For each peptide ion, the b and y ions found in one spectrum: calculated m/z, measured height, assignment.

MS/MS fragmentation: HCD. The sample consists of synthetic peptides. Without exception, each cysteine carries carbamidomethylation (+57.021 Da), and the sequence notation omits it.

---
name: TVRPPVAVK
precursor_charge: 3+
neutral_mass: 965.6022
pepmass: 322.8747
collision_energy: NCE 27
productMz: [147.11, 179.12, 201.12, 227.64, 246.18, 257.17, 276.17, 305.70, 317.22, 357.22, 383.75, 416.29, 433.28, 454.28, 513.34, 610.39, 650.40, 721.44]
ab: [7798, 800, 1200, 3101, 2400, 200, 800, 400, 4800, 2700, 10000, 1300, 9902, 3101, 1200, 1500, 700, 900]
assignment: ["y1", "b3++", "b2", "b4++", "y2", "y5++", "b5++", "y6++", "y3", "b3", "y7++", "y4", "y8++", "b4", "y5", "y6", "b6", "b7"]

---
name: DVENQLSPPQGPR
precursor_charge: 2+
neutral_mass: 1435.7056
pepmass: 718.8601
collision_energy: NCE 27
productMz: [215.10, 272.17, 326.18, 329.19, 344.15, 458.19, 554.30, 586.25, 651.36, 699.33, 738.39, 786.36, 851.47, 979.53, 1093.57, 1222.62]
ab: [900, 200, 300, 700, 700, 600, 500, 1400, 10000, 1000, 6802, 700, 3401, 1000, 700, 200]
assignment: ["b2", "y2", "y6++", "y3", "b3", "b4", "y5", "b5", "y6", "b6", "y7", "b7", "y8", "y9", "y10", "y11"]

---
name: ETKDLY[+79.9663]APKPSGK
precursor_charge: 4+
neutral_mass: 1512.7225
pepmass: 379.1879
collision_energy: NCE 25
productMz: [147.11, 194.61, 204.13, 205.13, 228.81, 258.66, 291.17, 307.19, 342.71, 347.51, 359.19, 388.22, 428.55, 462.23, 464.22, 516.31, 520.76, 578.28, 613.37, 642.32, 684.40, 927.43]
ab: [900, 700, 800, 500, 500, 500, 1000, 10000, 7202, 300, 200, 8501, 1700, 1300, 8501, 1700, 500, 700, 3799, 200, 600, 200]
assignment: ["y1", "y4++", "y2", "y6+++", "y7+++", "y5++", "y3", "y6++", "y7++", "y9+++", "b3", "y4", "y11+++", "y12+++", "y8++", "y5", "y9++", "y10++", "y6", "y11++", "y7", "y8"]

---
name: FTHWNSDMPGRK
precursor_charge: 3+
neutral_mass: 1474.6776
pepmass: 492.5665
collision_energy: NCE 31
productMz: [147.11, 229.15, 249.12, 294.67, 360.24, 386.18, 444.69, 457.29, 545.76, 572.26, 588.33, 614.29, 664.81, 686.30, 703.36, 773.34, 790.39, 888.36, 904.43, 1090.51]
ab: [400, 2800, 200, 800, 1000, 1300, 600, 10000, 300, 600, 1600, 700, 200, 800, 600, 300, 500, 2800, 400, 300]
assignment: ["y1", "y4++", "b2", "y5++", "y3", "b3", "b7++", "y4", "y9++", "b4", "y5", "y10++", "y11++", "b5", "y6", "b6", "y7", "b7", "y8", "y9"]

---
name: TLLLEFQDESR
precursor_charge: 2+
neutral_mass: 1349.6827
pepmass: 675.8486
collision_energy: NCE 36
productMz: [175.12, 215.14, 262.15, 328.22, 391.19, 506.22, 634.28, 781.35, 910.39, 1023.47, 1136.56]
ab: [1500, 10000, 2000, 2700, 2200, 1100, 1500, 5400, 7002, 7300, 4500]
assignment: ["y1", "b2", "y2", "b3", "y3", "y4", "y5", "y6", "y7", "y8", "y9"]